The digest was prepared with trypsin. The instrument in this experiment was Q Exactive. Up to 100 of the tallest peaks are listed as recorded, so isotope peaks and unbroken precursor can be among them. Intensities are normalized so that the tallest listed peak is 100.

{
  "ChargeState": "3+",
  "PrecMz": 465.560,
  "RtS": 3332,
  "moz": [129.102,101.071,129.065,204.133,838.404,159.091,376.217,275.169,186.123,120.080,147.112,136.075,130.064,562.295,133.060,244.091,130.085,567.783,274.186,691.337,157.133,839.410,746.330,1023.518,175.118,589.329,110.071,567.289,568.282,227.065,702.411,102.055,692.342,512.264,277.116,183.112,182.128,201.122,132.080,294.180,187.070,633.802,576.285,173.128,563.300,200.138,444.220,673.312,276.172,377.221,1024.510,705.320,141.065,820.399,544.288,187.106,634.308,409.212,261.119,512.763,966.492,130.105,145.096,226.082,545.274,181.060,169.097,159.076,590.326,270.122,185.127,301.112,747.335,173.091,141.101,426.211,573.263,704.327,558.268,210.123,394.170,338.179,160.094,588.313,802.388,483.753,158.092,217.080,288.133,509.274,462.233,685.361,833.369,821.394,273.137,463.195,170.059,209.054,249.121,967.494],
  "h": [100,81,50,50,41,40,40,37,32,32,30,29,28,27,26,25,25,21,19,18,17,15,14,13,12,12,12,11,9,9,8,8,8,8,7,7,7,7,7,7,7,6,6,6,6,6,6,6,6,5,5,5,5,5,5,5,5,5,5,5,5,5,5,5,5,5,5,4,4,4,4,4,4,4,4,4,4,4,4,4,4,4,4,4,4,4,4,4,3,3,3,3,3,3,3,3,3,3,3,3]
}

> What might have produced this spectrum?
GADQGKFEWTAGK
Conf.: confident, 99%

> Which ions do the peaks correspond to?
147.112 y1
204.133 y2
275.169 y3
376.217 y4
562.295 y5
691.337 y6
838.404 y7
966.492 y8
483.753 y8++
1023.518 y9
512.264 y9++
633.802 y11++
129.065 b2
244.091 b3
704.327 b7
833.369 b8
129.102 y1-H2O
130.085 y1-NH3
186.123 y2-H2O
187.106 y2-NH3
544.288 y5-H2O
545.274 y5-NH3
273.137 y5-NH3++
820.399 y7-H2O
567.289 y10-H2O++
567.783 y10-NH3++
226.082 b3-H2O
101.071 a2
145.096 TA-CO internal
159.076 AD-CO internal
173.091 TA internal
187.070 AD internal
249.121 FE-CO internal
270.122 WT-H2O internal
277.116 FE internal
288.133 WT internal
301.112 DQG internal
462.233 GKFE internal
463.195 FEW internal
102.055 imm E
120.080 imm F
159.091 imm W
130.105 y1-H2O M+1
160.094 imm W M+1
276.172 y3 M+1
377.221 y4 M+1
512.763 y9++ M+1
563.300 y5 M+1
568.282 y10-NH3++ M+1
634.308 y11++ M+1
692.342 y6 M+1
839.410 y7 M+1
967.494 y8 M+1

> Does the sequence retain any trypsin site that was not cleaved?
Yes, 1; the enzyme did not cut after K6.

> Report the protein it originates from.
Calreticulin (MEDL_18512, A0A8S3R7D4), residues 42 to 54 (shared; other genes: 1).